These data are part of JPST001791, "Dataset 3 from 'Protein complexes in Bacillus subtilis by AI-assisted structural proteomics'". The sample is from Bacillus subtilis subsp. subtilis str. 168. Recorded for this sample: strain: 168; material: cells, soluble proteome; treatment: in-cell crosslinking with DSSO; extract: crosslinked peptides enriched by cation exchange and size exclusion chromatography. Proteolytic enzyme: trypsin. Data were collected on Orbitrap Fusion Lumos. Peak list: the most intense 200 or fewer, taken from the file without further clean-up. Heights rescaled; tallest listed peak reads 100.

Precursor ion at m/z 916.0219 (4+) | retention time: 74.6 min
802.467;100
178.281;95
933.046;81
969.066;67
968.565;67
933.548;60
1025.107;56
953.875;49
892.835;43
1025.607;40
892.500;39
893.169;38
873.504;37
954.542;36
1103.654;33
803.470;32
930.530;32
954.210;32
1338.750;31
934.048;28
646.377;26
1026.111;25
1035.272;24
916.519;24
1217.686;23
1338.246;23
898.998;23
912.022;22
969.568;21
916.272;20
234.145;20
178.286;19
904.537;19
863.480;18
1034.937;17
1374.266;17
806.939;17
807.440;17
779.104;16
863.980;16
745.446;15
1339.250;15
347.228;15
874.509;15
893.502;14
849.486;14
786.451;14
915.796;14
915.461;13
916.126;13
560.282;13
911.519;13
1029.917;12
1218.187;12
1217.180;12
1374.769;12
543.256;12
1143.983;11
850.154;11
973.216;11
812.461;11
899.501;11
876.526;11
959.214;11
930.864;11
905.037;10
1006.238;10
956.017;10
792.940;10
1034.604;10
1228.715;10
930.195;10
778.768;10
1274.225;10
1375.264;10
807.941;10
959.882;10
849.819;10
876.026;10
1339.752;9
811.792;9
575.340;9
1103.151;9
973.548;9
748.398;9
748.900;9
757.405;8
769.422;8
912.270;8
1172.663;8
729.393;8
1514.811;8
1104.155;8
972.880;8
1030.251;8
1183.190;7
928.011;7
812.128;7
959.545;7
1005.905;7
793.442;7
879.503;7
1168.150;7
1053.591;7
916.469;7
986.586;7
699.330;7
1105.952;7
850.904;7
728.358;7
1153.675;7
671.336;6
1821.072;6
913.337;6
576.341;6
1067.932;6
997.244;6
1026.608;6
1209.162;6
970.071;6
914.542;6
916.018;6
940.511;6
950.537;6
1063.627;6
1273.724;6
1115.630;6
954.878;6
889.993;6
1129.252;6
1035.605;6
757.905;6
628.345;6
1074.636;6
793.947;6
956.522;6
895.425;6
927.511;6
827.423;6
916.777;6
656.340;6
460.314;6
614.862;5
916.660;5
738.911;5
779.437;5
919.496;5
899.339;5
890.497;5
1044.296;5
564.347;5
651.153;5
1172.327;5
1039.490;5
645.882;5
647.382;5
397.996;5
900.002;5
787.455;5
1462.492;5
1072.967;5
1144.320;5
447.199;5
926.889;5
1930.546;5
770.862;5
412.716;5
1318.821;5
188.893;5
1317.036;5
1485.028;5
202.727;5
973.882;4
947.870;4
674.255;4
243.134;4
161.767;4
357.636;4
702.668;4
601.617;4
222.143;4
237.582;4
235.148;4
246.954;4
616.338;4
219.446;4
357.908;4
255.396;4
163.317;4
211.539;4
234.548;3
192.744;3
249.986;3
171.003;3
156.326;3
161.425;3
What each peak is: y8 802.467, y19++ 933.046, y20++ isotope 969.066, y20++ 968.565, y19++ isotope 933.548, y21++ 1025.107, b30+++ 953.875, b28+++ isotope 892.835, y21++ isotope 1025.607, b28+++ 892.500, b28+++ 2nd isotope 893.169, y9 873.504, b30+++ 2nd isotope 954.542, y8 isotope 803.470, b29+++ isotope 930.530, b30+++ isotope 954.210, b28++ isotope 1338.750, y19++ 2nd isotope 934.048, y6 646.377, y21++ 2nd isotope 1026.111, y32+++ 2nd isotope 1035.272, prec++++ 2nd isotope 916.519, b26++ isotope 1217.686, b28++ 1338.246, b19++ 898.998, y20++ 2nd isotope 969.568, prec++++ isotope 916.272, y2 234.145, y18++ 904.537, b18++ 863.480, y32+++ isotope 1034.937, y29++ 1374.266, b17++ 806.939, b17++ isotope 807.440, b25+++ isotope 779.104, b18++ isotope 863.980, y7 745.446, b28++ 2nd isotope 1339.250, y3 347.228, y9 isotope 874.509, b28+++ 3rd isotope 893.502, b27+++ 849.486, b8 786.451, b6 560.282, prec-H2O++++ 911.519, b26++ 2nd isotope 1218.187, b26++ 1217.180, y29++ isotope 1374.769, b6-NH3 543.256, b27+++ 2nd isotope 850.154, b31+++ isotope 973.216, b26+++ 2nd isotope 812.461, b19++ isotope 899.501, y17++ isotope 876.526, y30+++ 959.214, b29+++ 2nd isotope 930.864, y18++ isotope 905.037, b32+++ isotope 1006.238, b21++ 956.017, y32+++ 1034.604, y12 1228.715, b29+++ 930.195, b25+++ 778.768, b27++ isotope 1274.225, y29++ 2nd isotope 1375.264, b17++ 2nd isotope 807.941, y30+++ 2nd isotope 959.882, b27+++ isotope 849.819, y17++ 876.026, b28++ 3rd isotope 1339.752, b26+++ 811.792, y5 575.340, y23++ 1103.151, b31+++ 2nd isotope 973.548, b16-H2O++ 748.398, b16-H2O++ isotope 748.900, b16++ 757.405, b8-NH3 769.422, b37+++ isotope 1172.663, b31+++ 972.880, b20++ isotope 928.011, b26+++ isotope 812.128, y30+++ isotope 959.545, b32+++ 1005.905, y10 986.586, y24++ 1153.675, y5 isotope 576.341, b34+++ 1067.932, y21++ 3rd isotope 1026.608, y20++ 3rd isotope 970.071, prec++++ 916.018, b27++ 1273.724, y11 1115.630, b30+++ 3rd isotope 954.878, b19-H2O++ 889.993, y32+++ 3rd isotope 1035.605, b16++ isotope 757.905, y22++ 1074.636, b21++ isotope 956.522, b20++ 927.511, prec++++ 3rd isotope 916.777, b7-NH3 656.340, y4 460.314, y12++ 614.862, b25+++ 2nd isotope 779.437, b19-H2O++ isotope 890.497, b37+++ 1172.327, y6 isotope 647.382, b19++ 2nd isotope 900.002, b8 isotope 787.455, b5 447.199, b31+++ 3rd isotope 973.882, internal-LE 243.134, y2 isotope 235.148
Best hit: FGAGNILLKPASEGTGVIAGGPVRAVLELAGVADILSK
How sure: very strong
Could also be: n/a
Mods: none
Elemental formula: C165H278N44O49
Precursor mass error: -0.8 ppm
Backbone bonds with an ion: 25 of 37
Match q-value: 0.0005